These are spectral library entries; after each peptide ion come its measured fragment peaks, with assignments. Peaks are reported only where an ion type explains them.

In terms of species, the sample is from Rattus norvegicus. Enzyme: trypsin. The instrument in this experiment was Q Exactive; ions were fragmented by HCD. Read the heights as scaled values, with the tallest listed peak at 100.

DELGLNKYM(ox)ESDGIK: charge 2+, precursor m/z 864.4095
(147.112,58) "y1";
(171.113,13) "internal LG";
(217.082,24) "a2";
(228.135,35) "internal LN";
(245.077,100) "b2";
(260.199,14) "y2";
(317.218,62) "y3";
(358.162,23) "b3";
(415.181,62) "b4";
(519.282,19) "y5";
(605.276,17) "b10^2";
(648.321,20) "y6";
(742.382,14) "y13^2";
(795.358,14) "y7";
(832.413,35) "parent-CH4SO^2";
(894.420,19) "y8-CH4SO";
(933.472,18) "b8";
(958.423,30) "y8";
(1022.515,14) "y9-CH4SO";
(1086.510,14) "y9";
(1136.561,26) "y10-CH4SO";
(1200.562,35) "y10";
(1370.647,17) "y12"
ID confidence: 99%

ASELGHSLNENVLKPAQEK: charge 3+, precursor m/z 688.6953
(141.065,13) "b2-H2O";
(147.113,25) "y1";
(159.077,28) "b2";
(173.129,17) "internal SL-CO";
(201.123,16) "internal SL";
(244.093,16) "internal NE";
(258.145,13) "y2-H2O";
(270.108,32) "b3-H2O";
(288.119,16) "b3";
(297.157,14) "internal PAQ";
(572.303,100) "y5";
(700.402,29) "y6";
(813.486,37) "y7";
(909.449,15) "b9";
(1038.491,17) "b10";
(1152.535,26) "b11";
(1251.585,18) "b12";
(1364.679,10) "b13"
ID confidence: 99%

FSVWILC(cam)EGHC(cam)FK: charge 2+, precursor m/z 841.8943
(147.113,14) "y1";
(159.092,48) "imm(W)";
(207.113,11) "a2";
(217.097,17) "b2-H2O";
(235.107,21) "b2";
(272.175,24) "internal WI-CO";
(286.156,17) "internal VW";
(300.171,11) "internal WI";
(316.166,40) "b3-H2O";
(334.178,13) "b3";
(373.186,10) "internal SVW";
(454.210,17) "y3";
(492.260,16) "a4";
(520.255,23) "b4";
(591.271,11) "y4";
(648.292,21) "y5";
(675.304,10) "y10^2";
(777.333,17) "y6";
(937.365,56) "y7";
(1050.449,100) "y8";
(1163.532,59) "y9";
(1349.616,39) "y10"
ID confidence: 99%